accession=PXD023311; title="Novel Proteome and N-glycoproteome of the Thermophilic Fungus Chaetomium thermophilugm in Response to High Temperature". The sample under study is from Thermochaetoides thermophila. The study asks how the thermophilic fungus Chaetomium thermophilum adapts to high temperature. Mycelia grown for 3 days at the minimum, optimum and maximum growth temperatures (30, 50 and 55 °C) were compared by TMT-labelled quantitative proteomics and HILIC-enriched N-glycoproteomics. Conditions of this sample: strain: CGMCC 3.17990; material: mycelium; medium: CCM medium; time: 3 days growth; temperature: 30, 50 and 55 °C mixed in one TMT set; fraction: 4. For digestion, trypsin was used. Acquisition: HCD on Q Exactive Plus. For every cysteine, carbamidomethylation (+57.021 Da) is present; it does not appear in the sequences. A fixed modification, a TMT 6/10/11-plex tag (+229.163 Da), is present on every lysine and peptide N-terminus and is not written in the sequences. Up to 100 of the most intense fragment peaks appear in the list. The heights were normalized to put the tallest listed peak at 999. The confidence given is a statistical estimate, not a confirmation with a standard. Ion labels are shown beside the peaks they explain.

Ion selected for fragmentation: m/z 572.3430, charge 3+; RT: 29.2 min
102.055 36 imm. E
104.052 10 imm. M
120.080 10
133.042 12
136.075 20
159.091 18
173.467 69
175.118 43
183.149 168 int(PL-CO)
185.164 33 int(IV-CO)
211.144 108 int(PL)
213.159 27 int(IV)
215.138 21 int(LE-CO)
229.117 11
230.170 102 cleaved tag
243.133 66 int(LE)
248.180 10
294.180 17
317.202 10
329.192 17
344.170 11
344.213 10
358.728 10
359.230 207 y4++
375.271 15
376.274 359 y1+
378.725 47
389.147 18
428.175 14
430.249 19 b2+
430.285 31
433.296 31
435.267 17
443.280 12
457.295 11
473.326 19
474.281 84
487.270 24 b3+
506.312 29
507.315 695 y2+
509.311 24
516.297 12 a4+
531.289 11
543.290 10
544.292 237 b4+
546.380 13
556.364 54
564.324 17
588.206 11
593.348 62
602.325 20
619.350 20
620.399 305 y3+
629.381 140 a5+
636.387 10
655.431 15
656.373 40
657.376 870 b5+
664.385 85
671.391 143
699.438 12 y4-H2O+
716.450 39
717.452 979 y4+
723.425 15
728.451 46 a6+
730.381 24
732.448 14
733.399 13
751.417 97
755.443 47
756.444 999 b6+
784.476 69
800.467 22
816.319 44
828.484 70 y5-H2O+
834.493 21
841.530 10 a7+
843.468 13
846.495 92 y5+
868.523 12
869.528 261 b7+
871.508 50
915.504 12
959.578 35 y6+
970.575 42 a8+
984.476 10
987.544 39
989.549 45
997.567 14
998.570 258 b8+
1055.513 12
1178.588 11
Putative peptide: EAGGIVLEPLMK, probability 99%
Molecular formula: C72[13C]8H137N15[15N]2O21S
Theoretical neutral mass: 1714.0105 Da
Explained intensity: 78%
Bond coverage: 10 of 11
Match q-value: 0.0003
Protein's organism: Chaetomium thermophilum
Order not fixed by the main ion series: E1-A2